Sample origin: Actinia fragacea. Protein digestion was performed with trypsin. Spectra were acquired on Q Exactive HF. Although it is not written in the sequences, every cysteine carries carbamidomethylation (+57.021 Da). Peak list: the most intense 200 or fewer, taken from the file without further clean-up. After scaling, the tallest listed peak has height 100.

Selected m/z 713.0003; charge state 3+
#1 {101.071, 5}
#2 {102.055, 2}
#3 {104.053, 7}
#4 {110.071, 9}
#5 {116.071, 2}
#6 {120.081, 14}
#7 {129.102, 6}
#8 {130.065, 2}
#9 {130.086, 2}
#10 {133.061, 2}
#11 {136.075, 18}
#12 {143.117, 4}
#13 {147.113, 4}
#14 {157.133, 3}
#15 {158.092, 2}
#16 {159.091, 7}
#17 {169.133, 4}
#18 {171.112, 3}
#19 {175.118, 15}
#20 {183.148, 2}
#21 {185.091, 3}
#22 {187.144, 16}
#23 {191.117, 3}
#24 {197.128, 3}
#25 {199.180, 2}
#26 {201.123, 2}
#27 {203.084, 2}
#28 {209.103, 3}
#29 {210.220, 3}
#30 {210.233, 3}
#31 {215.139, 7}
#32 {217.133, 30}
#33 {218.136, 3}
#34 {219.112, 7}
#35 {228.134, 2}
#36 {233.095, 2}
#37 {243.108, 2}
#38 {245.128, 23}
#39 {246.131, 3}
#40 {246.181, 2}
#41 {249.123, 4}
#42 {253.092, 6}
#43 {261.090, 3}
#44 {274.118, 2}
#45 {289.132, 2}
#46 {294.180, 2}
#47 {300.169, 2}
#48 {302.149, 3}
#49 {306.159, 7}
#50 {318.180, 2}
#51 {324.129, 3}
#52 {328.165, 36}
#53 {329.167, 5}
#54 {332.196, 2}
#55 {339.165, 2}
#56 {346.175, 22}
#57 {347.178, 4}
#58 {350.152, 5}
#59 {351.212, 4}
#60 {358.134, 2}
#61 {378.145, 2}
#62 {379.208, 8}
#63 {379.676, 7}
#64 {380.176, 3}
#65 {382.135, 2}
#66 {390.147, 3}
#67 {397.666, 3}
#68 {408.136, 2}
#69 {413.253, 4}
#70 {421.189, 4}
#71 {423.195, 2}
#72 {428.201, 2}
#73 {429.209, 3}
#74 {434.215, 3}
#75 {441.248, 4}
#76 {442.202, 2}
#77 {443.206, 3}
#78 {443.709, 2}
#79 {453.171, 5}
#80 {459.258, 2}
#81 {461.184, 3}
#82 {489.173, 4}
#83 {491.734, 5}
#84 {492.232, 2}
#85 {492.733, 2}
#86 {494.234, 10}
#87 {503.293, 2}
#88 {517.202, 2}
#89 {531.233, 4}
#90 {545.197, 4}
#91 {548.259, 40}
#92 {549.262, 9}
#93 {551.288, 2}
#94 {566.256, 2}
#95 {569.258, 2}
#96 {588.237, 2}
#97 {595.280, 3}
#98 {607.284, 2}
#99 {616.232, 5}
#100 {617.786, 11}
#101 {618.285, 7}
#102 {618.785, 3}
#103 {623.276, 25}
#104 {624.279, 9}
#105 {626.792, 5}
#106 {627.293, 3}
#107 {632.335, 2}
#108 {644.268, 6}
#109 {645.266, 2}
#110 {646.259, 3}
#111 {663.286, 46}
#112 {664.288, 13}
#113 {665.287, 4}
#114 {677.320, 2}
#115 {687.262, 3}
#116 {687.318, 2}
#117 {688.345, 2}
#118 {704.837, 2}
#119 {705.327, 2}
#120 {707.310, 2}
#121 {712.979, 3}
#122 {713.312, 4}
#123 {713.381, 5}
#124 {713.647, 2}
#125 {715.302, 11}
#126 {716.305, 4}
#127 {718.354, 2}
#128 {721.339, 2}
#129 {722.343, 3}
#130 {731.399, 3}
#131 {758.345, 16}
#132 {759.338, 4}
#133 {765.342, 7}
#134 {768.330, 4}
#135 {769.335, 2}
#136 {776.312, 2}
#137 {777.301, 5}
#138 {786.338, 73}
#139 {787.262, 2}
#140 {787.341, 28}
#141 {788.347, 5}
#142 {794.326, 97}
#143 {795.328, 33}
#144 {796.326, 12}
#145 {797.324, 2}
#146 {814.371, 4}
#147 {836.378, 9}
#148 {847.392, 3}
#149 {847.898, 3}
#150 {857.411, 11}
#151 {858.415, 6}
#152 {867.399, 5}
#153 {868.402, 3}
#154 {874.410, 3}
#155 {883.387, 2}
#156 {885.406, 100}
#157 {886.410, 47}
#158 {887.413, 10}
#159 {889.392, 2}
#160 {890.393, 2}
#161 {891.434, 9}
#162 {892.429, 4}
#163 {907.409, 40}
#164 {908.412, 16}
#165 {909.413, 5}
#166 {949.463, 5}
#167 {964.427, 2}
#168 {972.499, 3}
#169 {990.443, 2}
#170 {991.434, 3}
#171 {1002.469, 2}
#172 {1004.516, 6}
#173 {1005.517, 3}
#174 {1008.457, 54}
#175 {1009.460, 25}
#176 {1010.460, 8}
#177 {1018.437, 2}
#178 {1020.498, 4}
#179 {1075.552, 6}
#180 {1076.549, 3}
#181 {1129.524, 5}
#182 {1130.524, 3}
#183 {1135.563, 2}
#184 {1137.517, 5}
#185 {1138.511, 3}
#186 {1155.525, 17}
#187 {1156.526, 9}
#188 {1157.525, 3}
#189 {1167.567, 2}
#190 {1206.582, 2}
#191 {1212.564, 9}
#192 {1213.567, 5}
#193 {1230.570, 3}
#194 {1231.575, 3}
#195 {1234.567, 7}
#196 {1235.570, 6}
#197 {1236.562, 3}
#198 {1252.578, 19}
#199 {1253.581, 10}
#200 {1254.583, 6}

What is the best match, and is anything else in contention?
AVAHDEYVPFTIMDNQMR
Conf.: 99%
Next best: none

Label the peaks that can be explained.
y1 = 175.118, y2 = 306.159, y3 = 434.215, y4 = 548.259, y5 = 663.286, y6 = 794.326, y6 2+ = 397.666, y7 = 907.409, y8 = 1008.457, y9 = 1155.525, y10 = 1252.578, y10 2+ = 626.792, b2 = 171.112, b4 = 379.208, b5 = 494.234, b6 = 623.276, b7 = 786.338, b8 = 885.406, b8 2+ = 443.206, b9 2+ = 491.734, b10 = 1129.524, b11 = 1230.570, y1-NH3 = 158.092, y2-NH3 = 289.132, y4-NH3 = 531.233, y5-NH3 = 646.259, y6-H2O = 776.312, y6-NH3 = 777.301, y7-H2O = 889.392, y8-H2O = 990.443, y8-NH3 = 991.434, y9-H2O = 1137.517, y9-H2O 2+ = 569.258, y10-H2O = 1234.567, y10-H2O 2+ = 617.786, b7-H2O = 768.330, b8-H2O = 867.399, b11-H2O = 1212.564, a2 = 143.117, a4 = 351.212, a6 = 595.280, a7 = 758.345, a8 = 857.411, internal VP-CO = 169.133, internal TI-CO = 187.144, internal VP = 197.128, internal AH = 209.103, internal TI = 215.139, internal PF-CO = 217.133, internal NQ = 243.108, internal PF = 245.128, internal FT = 249.123, internal HD = 253.092, internal AHD = 324.129, internal PFT-H2O = 328.165, internal PFT = 346.175, internal DNQ = 358.134, internal HDE = 382.135, internal DEY = 408.136, internal VAHD = 423.195, internal AHDE = 453.171, internal PFTI = 459.258, internal MDNQ = 489.173, internal HDEY = 545.197, internal PFTIMD = 705.327, imm(Q) = 101.071, imm(E) = 102.055, imm(M) = 104.053, imm(H) = 110.071, imm(F) = 120.081, imm(Y) = 136.075, internal PF-CO M+1 = 218.136, internal PF M+1 = 246.131, internal PFT-H2O M+1 = 329.167, internal PFT M+1 = 347.178, b8 2+ M+1 = 443.709, b9 2+ M+1 = 492.232, b9 2+ M+2 = 492.733, y4 M+1 = 549.262, y10-H2O 2+ M+1 = 618.285, y10-H2O 2+ M+2 = 618.785, b6 M+1 = 624.279, y10 2+ M+1 = 627.293, y5 M+1 = 664.288, y5 M+2 = 665.287, b7-H2O M+1 = 769.335, b7 M+1 = 787.341, b7 M+2 = 788.347, y6 M+1 = 795.328, y6 M+2 = 796.326, y6 M+3 = 797.324, a8 M+1 = 858.415, b8-H2O M+1 = 868.402, b8 M+1 = 886.410, b8 M+2 = 887.413, y7-H2O M+1 = 890.393, y7 M+1 = 908.412, y7 M+2 = 909.413, y8 M+1 = 1009.460, y8 M+2 = 1010.460, b10 M+1 = 1130.524, y9-H2O M+1 = 1138.511, y9 M+1 = 1156.526, y9 M+2 = 1157.525, b11-H2O M+1 = 1213.567, b11 M+1 = 1231.575, y10-H2O M+1 = 1235.570, y10-H2O M+2 = 1236.562, y10 M+1 = 1253.581, y10 M+2 = 1254.583

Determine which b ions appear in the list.
b2, b4, b5, b6, b7, b8, b9, b10 and b11.

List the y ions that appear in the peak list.
y1, y2, y3, y4, y5, y6, y7, y8, y9 and y10.